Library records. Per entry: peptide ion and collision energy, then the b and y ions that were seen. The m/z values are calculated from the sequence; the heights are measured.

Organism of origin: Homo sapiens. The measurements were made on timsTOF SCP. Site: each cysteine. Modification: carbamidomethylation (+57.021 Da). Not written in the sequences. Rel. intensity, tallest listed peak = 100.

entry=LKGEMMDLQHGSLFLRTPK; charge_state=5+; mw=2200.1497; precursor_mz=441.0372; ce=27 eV
m/z | int (%) | label
244.166 | 24 | y2
299.208 | 66 | b3
428.250 | 73 | b4
437.779 | 10 | y7++
509.806 | 78 | y9++
559.291 | 47 | b5
578.335 | 100 | y10++
614.398 | 57 | y5
642.365 | 56 | y11++
756.420 | 65 | y13++
761.467 | 69 | y6
805.358 | 26 | b7
821.940 | 76 | y14++
874.551 | 57 | y7
961.583 | 54 | y8
1018.604 | 54 | y9

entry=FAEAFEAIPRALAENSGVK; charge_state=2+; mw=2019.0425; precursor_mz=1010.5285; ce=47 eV
m/z | int (%) | label
419.193 | 100 | b4
633.320 | 57 | y6
695.304 | 55 | b6
766.341 | 90 | b7
879.425 | 62 | b8
1141.632 | 59 | y11

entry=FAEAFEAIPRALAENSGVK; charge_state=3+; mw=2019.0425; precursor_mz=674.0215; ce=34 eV
m/z | int (%) | label
348.155 | 21 | b3
390.235 | 33 | y4
419.193 | 50 | b4
504.278 | 25 | y5
571.320 | 44 | y11++
602.311 | 33 | b11++
627.862 | 30 | y12++
633.320 | 14 | y6
663.380 | 47 | y13++
695.304 | 22 | b6
704.357 | 4 | y7
727.902 | 29 | y14++
766.341 | 19 | b7
801.436 | 100 | y15++
836.954 | 57 | y16++
901.476 | 57 | y17++
936.994 | 38 | y18++
937.476 | 46 | b18++
1132.579 | 13 | b10
1141.632 | 23 | y11

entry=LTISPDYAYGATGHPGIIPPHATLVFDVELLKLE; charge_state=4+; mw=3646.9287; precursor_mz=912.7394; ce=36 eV
m/z | int (%) | label
389.239 | 72 | y3
415.255 | 58 | b4
512.308 | 6 | b5
553.311 | 77 | y9++
627.335 | 36 | b6
744.450 | 32 | y6
911.011 | 100 | y16++
1024.499 | 50 | b9
1105.614 | 39 | y9

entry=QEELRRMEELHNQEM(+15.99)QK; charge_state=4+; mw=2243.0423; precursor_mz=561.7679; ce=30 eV
m/z | int (%) | label
275.171 | 80 | y2
387.151 | 73 | b3
422.207 | 59 | y3
465.709 | 73 | y7++
522.251 | 91 | y8++
536.764 | 86 | b8++
551.249 | 71 | y4
601.285 | 84 | b9++
657.827 | 100 | b10++
679.308 | 37 | y5
716.813 | 36 | y11++
726.357 | 64 | b11++
793.351 | 54 | y6
985.446 | 39 | b15++

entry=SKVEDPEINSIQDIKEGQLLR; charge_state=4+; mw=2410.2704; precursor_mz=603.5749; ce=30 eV
m/z | int (%) | label
401.287 | 64 | y3
422.256 | 73 | y7++
478.798 | 50 | y8++
559.272 | 37 | b5
600.341 | 61 | y10++
656.325 | 44 | b6
656.883 | 19 | y11++
700.399 | 100 | y12++
715.410 | 56 | y6
757.420 | 86 | y13++
785.368 | 40 | b7
813.962 | 75 | y14++
898.452 | 37 | b8
1212.611 | 36 | b11

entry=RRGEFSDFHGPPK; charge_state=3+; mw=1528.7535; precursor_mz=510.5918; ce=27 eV
m/z | int (%) | label
244.166 | 43 | y2
250.140 | 41 | b4++
341.218 | 48 | y3
398.240 | 100 | y4
399.201 | 20 | y7++
424.704 | 77 | b7++
498.238 | 51 | b8++
535.299 | 46 | y5
566.768 | 43 | b9++
595.279 | 22 | b10++
643.805 | 47 | b11++
646.342 | 31 | b5
682.367 | 28 | y6
848.401 | 18 | b7
995.469 | 21 | b8

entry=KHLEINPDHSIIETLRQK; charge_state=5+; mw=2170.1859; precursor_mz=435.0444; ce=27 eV
m/z | int (%) | label
266.161 | 33 | b2
323.206 | 63 | y5++
379.245 | 16 | b3
387.727 | 52 | y6++
431.272 | 55 | y3
444.269 | 31 | y7++
500.811 | 34 | y8++
508.288 | 45 | b4
542.780 | 30 | b9++
544.327 | 32 | y9++
544.357 | 30 | y4
586.296 | 42 | b10++
612.857 | 43 | y10++
621.372 | 28 | b5
645.404 | 100 | y5
670.370 | 33 | y11++
718.896 | 68 | y12++
735.415 | 34 | b6
774.447 | 93 | y6
775.918 | 40 | y13++
887.531 | 28 | y7
1000.615 | 9 | y8
1087.647 | 26 | y9

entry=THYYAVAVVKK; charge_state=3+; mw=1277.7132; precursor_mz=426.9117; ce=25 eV
m/z | int (%) | label
239.114 | 14 | b2
272.694 | 21 | y5++
275.208 | 22 | y2
318.642 | 14 | b5++
322.229 | 14 | y6++
374.276 | 30 | y3
402.177 | 32 | b3
403.695 | 11 | b7++
439.279 | 17 | y8++
473.345 | 34 | y4
520.811 | 16 | y9++
544.382 | 73 | y5
565.241 | 46 | b4
636.278 | 100 | b5
643.450 | 11 | y6
714.487 | 13 | y7
735.346 | 16 | b6
806.383 | 13 | b7
877.551 | 1 | y8
905.452 | 7 | b8

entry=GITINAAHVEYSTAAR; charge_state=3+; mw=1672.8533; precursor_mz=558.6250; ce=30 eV
m/z | int (%) | label
272.160 | 25 | b3
317.193 | 36 | y3
385.245 | 24 | b4
418.241 | 31 | y4
505.273 | 27 | y5
517.257 | 44 | y9++
552.775 | 24 | y10++
570.325 | 26 | b6
588.294 | 33 | y11++
645.315 | 81 | y12++
668.336 | 29 | y6
701.857 | 41 | y13++
750.378 | 29 | b15++
752.381 | 100 | y14++
797.379 | 63 | y7
896.447 | 21 | y8
1033.506 | 27 | y9
1104.543 | 23 | y10

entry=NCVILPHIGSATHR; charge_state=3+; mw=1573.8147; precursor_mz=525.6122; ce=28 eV
m/z | int (%) | label
275.081 | 50 | b2
484.263 | 54 | y4
488.260 | 69 | y9++
544.802 | 69 | y10++
581.805 | 100 | b11++
600.317 | 43 | b5
601.344 | 81 | y11++
628.316 | 74 | y6
741.400 | 30 | y7
975.512 | 30 | y9
1088.596 | 6 | y10

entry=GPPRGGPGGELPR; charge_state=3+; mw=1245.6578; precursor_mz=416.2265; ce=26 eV
m/z | int (%) | label
272.172 | 34 | y2
367.191 | 55 | b9++
385.256 | 31 | y3
465.257 | 45 | b5
498.273 | 48 | y10++
514.298 | 14 | y4
522.278 | 37 | b6
546.799 | 100 | y11++
595.325 | 45 | y12++
619.331 | 27 | b7
628.341 | 21 | y6
676.353 | 30 | b8
725.394 | 20 | y7
839.437 | 22 | y9
862.417 | 30 | b10

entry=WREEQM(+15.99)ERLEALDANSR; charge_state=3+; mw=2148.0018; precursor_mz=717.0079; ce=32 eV
m/z | int (%) | label
438.687 | 100 | b6++
447.231 | 81 | y4
562.258 | 94 | y5
581.259 | 81 | b8++
601.273 | 41 | b4
675.342 | 62 | y6
702.322 | 87 | b10++
729.331 | 70 | b5
746.379 | 58 | y7
839.397 | 65 | y14++
851.896 | 43 | b13++
875.422 | 71 | y8
887.415 | 70 | b14++

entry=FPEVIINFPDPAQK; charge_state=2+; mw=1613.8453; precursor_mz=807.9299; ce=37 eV
m/z | int (%) | label
374.171 | 100 | b3
443.261 | 54 | y4
473.239 | 50 | b4
586.324 | 62 | b5
655.341 | 15 | y6
699.408 | 25 | b6
802.409 | 58 | y7
813.451 | 53 | b7
916.452 | 31 | y8
960.519 | 54 | b8
1029.536 | 69 | y9
1142.620 | 49 | y10
1172.599 | 46 | b10